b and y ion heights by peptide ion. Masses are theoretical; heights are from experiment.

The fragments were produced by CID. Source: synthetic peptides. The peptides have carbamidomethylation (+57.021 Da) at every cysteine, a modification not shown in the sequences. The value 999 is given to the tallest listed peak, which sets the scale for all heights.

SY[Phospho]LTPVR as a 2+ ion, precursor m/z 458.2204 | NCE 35
* 175.119 : 50 = y1
* 274.187 : 20 = y2
* 331.069 : 529 = b2
* 371.240 : 999 = y3
* 414.704 : 20 = y6^2
* 444.153 : 320 = b3
* 472.288 : 440 = y4
* 545.201 : 420 = b4
* 585.372 : 599 = y5
* 741.322 : 30 = b6
* 828.402 : 20 = y6

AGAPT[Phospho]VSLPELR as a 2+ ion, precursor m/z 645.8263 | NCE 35
* 288.203 : 70 = y2
* 297.156 : 10 = b4
* 357.711 : 10 = y6^2
* 417.246 : 20 = y3
* 478.170 : 10 = b5
* 497.752 : 300 = y8^2
* 514.298 : 390 = y4
* 546.278 : 999 = y9^2
* 577.238 : 180 = b6
* 581.797 : 110 = y10^2
* 610.308 : 20 = y11^2
* 627.382 : 270 = y5
* 664.270 : 20 = b7
* 714.414 : 599 = y6
* 777.354 : 60 = b8
* 813.483 : 60 = y7
* 994.497 : 10 = y8
* 1003.450 : 20 = b10
* 1091.550 : 30 = y9
* 1116.534 : 10 = b11

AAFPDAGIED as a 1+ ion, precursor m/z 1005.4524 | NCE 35
* 502.230 : 20 = b5
* 504.230 : 40 = y5
* 573.267 : 100 = b6
* 630.288 : 90 = b7
* 716.310 : 999 = y7
* 743.372 : 549 = b8
* 863.378 : 529 = y8
* 872.415 : 450 = b9
* 934.415 : 10 = y9

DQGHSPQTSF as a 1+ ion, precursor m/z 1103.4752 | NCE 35
* 438.173 : 110 = b4
* 525.205 : 999 = b5
* 579.277 : 599 = y5
* 622.258 : 30 = b6
* 666.309 : 380 = y6
* 750.317 : 210 = b7
* 803.368 : 260 = y7
* 851.364 : 230 = b8
* 860.390 : 430 = y8
* 938.396 : 490 = b9
* 988.448 : 559 = y9

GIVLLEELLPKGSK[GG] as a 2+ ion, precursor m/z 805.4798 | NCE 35
* 261.156 : 20 = y1
* 270.181 : 10 = b3
* 383.265 : 40 = b4
* 405.209 : 30 = y3
* 496.349 : 40 = b5
* 533.304 : 30 = y4
* 557.809 : 20 = y9^2
* 614.351 : 10 = y10^2
* 625.392 : 40 = b6
* 630.357 : 999 = y5
* 631.890 : 20 = b12^2
* 670.893 : 60 = y11^2
* 675.406 : 10 = b13^2
* 720.427 : 30 = y12^2
* 743.441 : 270 = y6
* 754.435 : 130 = b7
* 776.969 : 50 = y13^2
* 856.525 : 80 = y7
* 867.519 : 340 = b8
* 980.603 : 370 = b9
* 985.568 : 60 = y8
* 1114.610 : 110 = y9
* 1227.694 : 30 = y10
* 1262.772 : 10 = b12
* 1349.804 : 30 = b13

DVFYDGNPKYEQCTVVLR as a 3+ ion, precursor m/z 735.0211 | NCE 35
* 215.103 : 57 = b2
* 288.203 : 57 = y2
* 362.171 : 245 = b3
* 374.213 : 38 = y6^2
* 387.271 : 170 = y3
* 438.242 : 75 = y7^2
* 486.340 : 113 = y4
* 502.763 : 57 = y8^2
* 518.740 : 38 = b9^2
* 525.234 : 132 = b4
* 584.295 : 207 = y9^2
* 587.388 : 207 = y5
* 600.272 : 94 = b10^2
* 640.261 : 189 = b5
* 648.342 : 38 = y10^2
* 664.793 : 94 = b11^2
* 696.869 : 170 = y11^2
* 697.283 : 189 = b6
* 747.418 : 226 = y6
* 753.890 : 264 = y12^2
* 782.401 : 886 = y13^2
* 808.838 : 132 = b13^2
* 811.326 : 19 = b7
* 839.914 : 792 = y14^2
* 859.362 : 57 = b14^2
* 875.477 : 132 = y7
* 908.378 : 94 = b8
* 921.446 : 981 = y15^2
* 958.430 : 132 = b16^2
* 994.980 : 999 = y16^2
* 1004.519 : 57 = y8
* 1014.972 : 57 = b17^2
* 1036.473 : 340 = b9
* 1044.515 : 19 = y17^2
* 1167.583 : 19 = y9
* 1199.537 : 57 = b10
* 1295.678 : 19 = y10
* 1328.579 : 19 = b11

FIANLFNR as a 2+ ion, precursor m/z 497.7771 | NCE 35
* 175.119 : 20 = y1
* 261.160 : 300 = b2
* 289.162 : 70 = y2
* 332.197 : 80 = b3
* 367.701 : 20 = y6^2
* 424.243 : 30 = y7^2
* 436.230 : 380 = y3
* 446.240 : 50 = b4
* 549.314 : 70 = y4
* 559.324 : 110 = b5
* 663.357 : 170 = y5
* 706.392 : 20 = b6
* 734.394 : 999 = y6
* 820.435 : 10 = b7
* 847.478 : 20 = y7

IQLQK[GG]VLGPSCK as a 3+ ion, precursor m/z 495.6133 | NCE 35
* 242.150 : 170 = b2
* 246.118 : 90 = y4^2
* 274.628 : 50 = y5^2
* 307.143 : 50 = y2
* 331.171 : 110 = y6^2
* 355.234 : 100 = b3
* 363.219 : 30 = b5^2
* 394.175 : 30 = y3
* 412.753 : 180 = b6^2
* 469.295 : 829 = b7^2
* 483.293 : 290 = b4
* 491.228 : 70 = y4
* 548.250 : 999 = y5
* 565.803 : 60 = y9^2
* 622.345 : 390 = y10^2
* 661.334 : 290 = y6
* 669.864 : 20 = b11^2
* 686.374 : 30 = y11^2
* 725.430 : 20 = b5
* 760.402 : 20 = y7
* 824.499 : 110 = b6
* 937.583 : 20 = b7
* 994.604 : 20 = b8

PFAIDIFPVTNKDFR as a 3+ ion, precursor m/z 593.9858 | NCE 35
* 175.119 : 10 = y1
* 245.128 : 90 = b2
* 316.166 : 80 = b3
* 322.187 : 450 = y2
* 429.250 : 50 = b4
* 437.214 : 20 = y3
* 488.764 : 120 = y8^2
* 544.277 : 80 = b5
* 562.298 : 90 = y9^2
* 565.309 : 999 = y4
* 618.840 : 70 = y10^2
* 657.361 : 80 = b6
* 676.354 : 210 = y11^2
* 679.352 : 30 = y5
* 729.885 : 340 = b13^2
* 732.896 : 200 = y12^2
* 768.414 : 799 = y13^2
* 780.400 : 50 = y6
* 803.419 : 20 = b14^2
* 804.429 : 60 = b7
* 841.949 : 220 = y14^2
* 879.468 : 10 = y7
* 976.521 : 60 = y8
* 1000.550 : 10 = b9
* 1123.589 : 10 = y9
* 1215.641 : 30 = b11

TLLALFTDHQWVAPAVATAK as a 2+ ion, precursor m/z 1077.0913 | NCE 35
* 319.198 : 30 = y3
* 328.223 : 10 = b3
* 390.235 : 110 = y4
* 399.260 : 40 = b4
* 489.303 : 70 = y5
* 512.344 : 40 = b5
* 560.340 : 20 = y6
* 639.851 : 50 = y12^2
* 657.393 : 629 = y7
* 659.413 : 60 = b6
* 663.846 : 20 = b11^2
* 697.365 : 20 = y13^2
* 713.380 : 20 = b12^2
* 728.430 : 559 = y8
* 747.889 : 30 = y14^2
* 748.898 : 40 = b13^2
* 760.460 : 20 = b7
* 797.425 : 50 = b14^2
* 821.423 : 70 = y15^2
* 827.499 : 220 = y9
* 832.943 : 40 = b15^2
* 875.487 : 60 = b8
* 877.965 : 140 = y16^2
* 882.478 : 40 = b16^2
* 913.483 : 70 = y17^2
* 917.996 : 20 = b17^2
* 968.520 : 40 = b18^2
* 970.025 : 90 = y18^2
* 1004.039 : 10 = b19^2
* 1012.546 : 200 = b9
* 1013.578 : 549 = y10
* 1026.568 : 30 = y19^2
* 1140.605 : 360 = b10
* 1141.636 : 390 = y11
* 1278.695 : 360 = y12
* 1326.684 : 290 = b11
* 1393.722 : 190 = y13
* 1425.753 : 719 = b12
* 1494.770 : 250 = y14
* 1496.790 : 999 = b13
* 1593.842 : 10 = b14
* 1641.838 : 150 = y15
* 1664.880 : 70 = b15
* 1754.922 : 40 = y16
* 1763.948 : 120 = b16
* 1825.960 : 10 = y17
* 1834.985 : 70 = b17
* 1936.033 : 20 = b18